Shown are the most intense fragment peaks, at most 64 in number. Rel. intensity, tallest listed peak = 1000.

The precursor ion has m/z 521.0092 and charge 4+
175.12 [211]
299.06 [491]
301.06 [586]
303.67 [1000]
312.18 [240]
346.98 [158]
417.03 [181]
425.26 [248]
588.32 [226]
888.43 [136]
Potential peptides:
  SNNTIAHEVVQGNEYLHR: good
Modified residues: none
Chemical formula: C88H137N29O30
Calculated monoisotopic mass: 2080.0086 Da
Matched intensity: 31%
Bond coverage: 5 of 17
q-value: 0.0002
From protein: Putative transcriptional regulator MtlR (mtlR, Q02425)
Location: 328-345
Precursor neutral mass: 2080.008 Da
Fragment matches:
* 425.26 = y3
* 312.18 = y2
* 588.32 = y4
* 175.12 = y1
* 888.43 = y7

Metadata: Species: Streptococcus mutans serotype C. The sample: material: cytoplasmic membrane; medium: Terleckyj defined medium; genotype: wild type. The proteins had been digested by trypsin. Acquired on Q Exactive HF.